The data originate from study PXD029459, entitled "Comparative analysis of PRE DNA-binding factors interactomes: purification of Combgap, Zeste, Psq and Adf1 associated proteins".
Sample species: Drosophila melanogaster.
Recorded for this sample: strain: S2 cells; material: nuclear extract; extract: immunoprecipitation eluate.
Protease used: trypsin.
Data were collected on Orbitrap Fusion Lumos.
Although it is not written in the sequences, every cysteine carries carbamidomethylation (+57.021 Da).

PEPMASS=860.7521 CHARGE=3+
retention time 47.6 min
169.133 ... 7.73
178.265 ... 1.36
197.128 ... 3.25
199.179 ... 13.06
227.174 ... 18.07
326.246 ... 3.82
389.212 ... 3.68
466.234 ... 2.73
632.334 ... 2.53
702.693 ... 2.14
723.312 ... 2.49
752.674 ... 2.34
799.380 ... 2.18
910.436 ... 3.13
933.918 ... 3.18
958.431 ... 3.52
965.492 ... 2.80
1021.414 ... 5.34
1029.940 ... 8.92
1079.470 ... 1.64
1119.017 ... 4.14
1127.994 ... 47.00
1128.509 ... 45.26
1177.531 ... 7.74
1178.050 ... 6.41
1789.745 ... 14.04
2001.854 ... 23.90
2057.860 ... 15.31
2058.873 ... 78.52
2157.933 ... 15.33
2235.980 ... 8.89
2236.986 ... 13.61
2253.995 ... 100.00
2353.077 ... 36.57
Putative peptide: LIVPVGPDGGSQYMQQYDKDANGK (strong, 90%)
Chemical formula: C112H174N30O38S
Precursor mass error: +0.7 ppm
Cleavages seen: 8 of 23
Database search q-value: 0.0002
Measured neutral mass: 2579.234 Da
Order not fixed by the main ion series: P7-Q16, Y17-D18, K19-D20, A21-K24
Marked peaks: 169.13 int. VP-CO | 197.13 int. VP | 199.18 a2 | 227.17 b2 | 326.25 b3 | 389.21 y4 | 632.33 y6 | 910.44 y8 | 1021.41 y19-NH3++ | 1029.94 y19++ | 1079.47 y20++ | 1127.99 y21++ | 1177.53 y22++ | 2001.85 y18 | 2058.87 y19 | 2157.93 y20 | 2236.99 y21-H2O